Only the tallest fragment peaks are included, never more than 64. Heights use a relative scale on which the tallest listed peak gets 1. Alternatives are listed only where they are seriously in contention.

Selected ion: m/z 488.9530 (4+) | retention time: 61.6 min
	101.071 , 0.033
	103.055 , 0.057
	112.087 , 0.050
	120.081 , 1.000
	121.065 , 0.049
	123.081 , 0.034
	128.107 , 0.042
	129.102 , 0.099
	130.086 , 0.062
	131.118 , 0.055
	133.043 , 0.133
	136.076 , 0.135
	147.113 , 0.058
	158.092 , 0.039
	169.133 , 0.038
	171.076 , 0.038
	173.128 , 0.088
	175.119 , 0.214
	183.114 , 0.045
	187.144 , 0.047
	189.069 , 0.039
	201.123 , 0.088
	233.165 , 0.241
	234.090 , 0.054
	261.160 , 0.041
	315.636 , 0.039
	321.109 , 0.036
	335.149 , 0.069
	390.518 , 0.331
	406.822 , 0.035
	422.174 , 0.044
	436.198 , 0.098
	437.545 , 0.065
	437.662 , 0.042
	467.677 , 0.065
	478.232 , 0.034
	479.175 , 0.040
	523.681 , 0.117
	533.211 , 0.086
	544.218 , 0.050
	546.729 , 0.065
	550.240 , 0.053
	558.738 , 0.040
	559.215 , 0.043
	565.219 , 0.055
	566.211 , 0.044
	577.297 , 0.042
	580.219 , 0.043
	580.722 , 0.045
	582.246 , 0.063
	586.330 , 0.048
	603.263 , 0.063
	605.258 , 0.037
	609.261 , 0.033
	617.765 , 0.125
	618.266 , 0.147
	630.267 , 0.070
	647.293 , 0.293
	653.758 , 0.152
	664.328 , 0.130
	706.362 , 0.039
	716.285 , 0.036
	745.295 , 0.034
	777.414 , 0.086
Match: FLC(+57.02)TGGVSPYADPNTC(+57.02)R with a calcium ion in place of two protons (+37.947 Da); the site is not settled
ID confidence: high, 90%
Protein match: Complement factor B (CFB, P00751)
Taxon: Homo sapiens
Precursor neutral mass: 1951.783 Da
Interpreted peaks: 175.119: y1+ +R, 335.149: y2+ +C(+57.02), 436.198: y3+ +T, 550.240: y4+ +N, 647.293: y5+ +P, 566.211: y9++, 716.285: y13++, 261.160: b2+ +FL, 158.092: y1-NH3+, 533.211: y4-NH3+, 630.267: y5-NH3+, 315.636: y5-NH3++, 618.266: b6-H2O+, 233.165: a2+, 112.087: Imm-R-NH3, 120.081: Imm-F, 133.043: Imm-C(cam), 136.076: Imm-Y

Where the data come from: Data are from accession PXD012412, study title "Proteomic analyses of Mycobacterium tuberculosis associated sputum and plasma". The study's record names Mycobacterium tuberculosis and Homo sapiens. Proteomic survey of sputum and blood plasma from people with active tuberculosis, latent tuberculosis and healthy individuals, aiming to find biomarkers that distinguish infection outcomes. Recorded for this sample: material: blood plasma; extract: FASP tryptic digest. Cleaved with trypsin. The instrument in this experiment was Q Exactive; ions were fragmented by HCD.